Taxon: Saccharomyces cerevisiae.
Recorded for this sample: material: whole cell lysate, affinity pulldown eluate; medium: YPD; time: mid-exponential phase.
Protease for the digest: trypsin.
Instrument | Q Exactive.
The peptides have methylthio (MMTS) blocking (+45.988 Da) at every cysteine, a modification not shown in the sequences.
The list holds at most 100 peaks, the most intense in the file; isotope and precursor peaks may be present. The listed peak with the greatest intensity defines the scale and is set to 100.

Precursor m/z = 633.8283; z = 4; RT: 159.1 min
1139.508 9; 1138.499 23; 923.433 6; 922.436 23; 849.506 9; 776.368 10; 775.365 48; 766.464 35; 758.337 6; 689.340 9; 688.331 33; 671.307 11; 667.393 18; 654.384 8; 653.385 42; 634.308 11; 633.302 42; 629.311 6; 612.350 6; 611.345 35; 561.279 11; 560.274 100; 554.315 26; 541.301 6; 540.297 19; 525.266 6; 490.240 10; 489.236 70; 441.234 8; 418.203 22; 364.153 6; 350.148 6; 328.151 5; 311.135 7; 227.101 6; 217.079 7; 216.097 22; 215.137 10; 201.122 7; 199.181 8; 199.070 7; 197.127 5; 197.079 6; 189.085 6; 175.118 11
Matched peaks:
175.118 y1
189.085 TS internal
197.127 b2
199.070 SE-H2O internal
201.122 LS internal
215.137 TL internal
216.097 SQ internal
217.079 SE internal
227.101 PE internal
418.203 y3
441.234 PETL internal
489.236 y4
490.240 y4 iso1
540.297 b5
541.301 b5 iso1
554.315 PETLL internal
560.274 y5
561.279 y5 iso1
629.311 parent-H2O(4+)
653.385 b6
654.384 b6 iso1
667.393 PETLLI internal
671.307 y6-NH3
688.331 y6
689.340 y6 iso1
758.337 y7-NH3
766.464 b7
775.365 y7
776.368 y7 iso1
849.506 b8-H2O
922.436 y8
923.433 y8 iso1
1138.499 y10
1139.508 y10 iso1
Putative peptide: VPETLLITSQQALSEFSQAANER
How sure: firm
Elemental formula: C109H178N30O39; Monoisotopic mass: 2531.2867 Da; Precursor mass error: -1.0 ppm; Intensity explained: 83%; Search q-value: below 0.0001